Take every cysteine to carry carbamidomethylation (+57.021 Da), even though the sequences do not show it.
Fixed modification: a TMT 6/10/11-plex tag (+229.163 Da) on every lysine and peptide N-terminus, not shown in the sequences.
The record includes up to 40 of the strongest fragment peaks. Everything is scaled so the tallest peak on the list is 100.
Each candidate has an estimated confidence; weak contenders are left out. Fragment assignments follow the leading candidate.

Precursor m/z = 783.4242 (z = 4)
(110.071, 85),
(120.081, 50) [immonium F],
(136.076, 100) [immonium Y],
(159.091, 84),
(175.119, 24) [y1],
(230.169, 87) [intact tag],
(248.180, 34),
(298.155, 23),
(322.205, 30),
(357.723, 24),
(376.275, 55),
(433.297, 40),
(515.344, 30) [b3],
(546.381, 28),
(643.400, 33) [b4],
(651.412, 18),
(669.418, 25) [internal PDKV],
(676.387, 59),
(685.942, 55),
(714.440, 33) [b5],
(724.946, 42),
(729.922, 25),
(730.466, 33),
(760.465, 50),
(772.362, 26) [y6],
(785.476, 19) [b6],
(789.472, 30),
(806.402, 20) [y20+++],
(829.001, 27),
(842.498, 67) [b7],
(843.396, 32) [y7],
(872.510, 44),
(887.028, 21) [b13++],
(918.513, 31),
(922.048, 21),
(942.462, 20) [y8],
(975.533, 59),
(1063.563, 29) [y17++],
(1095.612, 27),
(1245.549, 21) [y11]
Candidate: TAIQAAGYPDKVVIGMDVAASEFYR 99%
Modifications: only the fixed ones
Calculated monoisotopic mass: 3129.6575 Da
Error: +3.3 ppm
Bond coverage: 12 of 24
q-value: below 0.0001
Protein match: Beta-enolase (Eno3, P21550)
Location: 229-253
Taxon: Mus musculus
Precursor neutral mass: 3129.668 Da
Residues whose order the peaks leave open: T1-I3, P9-V13, G15-D17, A20-Y24

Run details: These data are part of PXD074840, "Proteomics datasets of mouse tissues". The analysed material came from Mus musculus. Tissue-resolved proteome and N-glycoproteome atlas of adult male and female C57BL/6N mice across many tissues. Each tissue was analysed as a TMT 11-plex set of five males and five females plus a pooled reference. Sample details: strain: C57BL/6N; sex: male and female mixed in TMT set. Digested with trypsin. Which instrument and fragmentation? Orbitrap Exploris 240 and HCD.